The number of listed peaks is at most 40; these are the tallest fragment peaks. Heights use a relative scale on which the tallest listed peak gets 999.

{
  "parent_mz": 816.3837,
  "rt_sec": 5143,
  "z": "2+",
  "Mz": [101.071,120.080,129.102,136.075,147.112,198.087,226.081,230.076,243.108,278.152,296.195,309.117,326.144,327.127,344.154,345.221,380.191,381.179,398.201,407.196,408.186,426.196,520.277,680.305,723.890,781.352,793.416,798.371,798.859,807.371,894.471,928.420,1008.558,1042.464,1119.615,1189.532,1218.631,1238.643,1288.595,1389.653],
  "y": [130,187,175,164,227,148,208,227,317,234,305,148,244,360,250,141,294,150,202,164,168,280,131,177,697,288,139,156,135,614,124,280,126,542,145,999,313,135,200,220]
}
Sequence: QNTVFNFTC(cam)LEMK, firm
Chemical formula: C71H110N18O22S2 | Theoretical neutral mass: 1630.7483 Da | Mass error: +2.8 ppm | Share of listed intensity explained: 61% | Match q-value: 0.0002 | Species: Marchantia polymorpha | Measured neutral mass: 1630.753 Da | Order not shown by the fragments: Q1-N2
Fragment annotation:
  147.112 y1+
  278.152 y2+
  407.196 y3+
  520.277 y4+
  680.305 y5+
  781.352 y6+
  928.420 y7+
  1042.464 y8+
  1189.532 y9+
  1288.595 y10+
  1389.653 y11+
  243.108 b2+
  344.154 b3+
  129.102 y1-H2O+
  226.081 b2-NH3+
  326.144 b3-H2O+
  327.127 b3-NH3+
  426.196 b4-NH3+
  101.071 a1+
  807.371 precursor-H2O++
  120.080 F immonium

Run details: Species: Marchantia polymorpha. Sample details: run type: fraction series; material: thallus with rhizoids; pooled conditions: Tak-1, Tak-2, Mpfer-1, Mpmri-1; extract: strong cation exchange fractionation; fraction: SCX fraction 6. enzyme=trypsin. Data were collected with HCD fragmentation on Q Exactive Plus.